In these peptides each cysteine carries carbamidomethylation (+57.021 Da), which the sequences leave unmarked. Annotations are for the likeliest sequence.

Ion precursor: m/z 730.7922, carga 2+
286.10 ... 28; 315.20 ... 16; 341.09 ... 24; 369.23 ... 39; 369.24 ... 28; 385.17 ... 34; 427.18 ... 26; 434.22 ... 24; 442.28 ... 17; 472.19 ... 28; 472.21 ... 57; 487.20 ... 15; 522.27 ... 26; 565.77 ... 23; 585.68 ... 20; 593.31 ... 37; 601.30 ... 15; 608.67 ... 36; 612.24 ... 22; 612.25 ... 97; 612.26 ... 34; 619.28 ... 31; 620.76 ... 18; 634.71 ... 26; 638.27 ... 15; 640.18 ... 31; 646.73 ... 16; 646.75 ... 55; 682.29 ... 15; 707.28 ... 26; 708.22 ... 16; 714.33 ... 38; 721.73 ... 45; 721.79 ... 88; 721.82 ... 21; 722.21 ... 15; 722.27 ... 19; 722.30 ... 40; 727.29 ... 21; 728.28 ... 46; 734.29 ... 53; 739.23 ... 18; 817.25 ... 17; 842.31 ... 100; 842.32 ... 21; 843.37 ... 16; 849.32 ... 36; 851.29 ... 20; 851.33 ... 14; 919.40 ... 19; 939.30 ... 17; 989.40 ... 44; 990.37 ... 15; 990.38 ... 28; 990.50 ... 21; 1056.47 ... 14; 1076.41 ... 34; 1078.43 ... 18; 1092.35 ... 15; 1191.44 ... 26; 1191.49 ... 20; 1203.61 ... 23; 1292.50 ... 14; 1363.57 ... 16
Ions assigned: y3 +PPR (369.23), y4 +Y[Phospho] (612.25), y5 +D (727.29), y6 +D (842.31), y8 +SF (1076.41), y9 +D (1191.44), y10 +T (1292.50), y10++ (646.75), b4 (385.17), b5 +S (472.21), b6 +F (619.28), b7 +D (734.29), b8 +D (849.32), b9 +Y[Phospho] (1092.35), precursor-H2O++ (721.79), precursor-NH3++ (722.27)
Interpretation: PATDSFDDY[Phospho]PPR
Confidence in the match: 0.99
Other contenders: none
Precursor error: +2.8 ppm
Matched intensity: 39%
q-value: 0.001
Residues whose order the peaks leave open: P1-A2, P10-R12

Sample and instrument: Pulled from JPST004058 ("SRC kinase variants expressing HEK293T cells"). In terms of species, the sample is from Homo sapiens. The sample: strain: HEK293T; material: cell lysate; extract: TiO2 phosphopeptide enrichment. Enzyme: trypsin.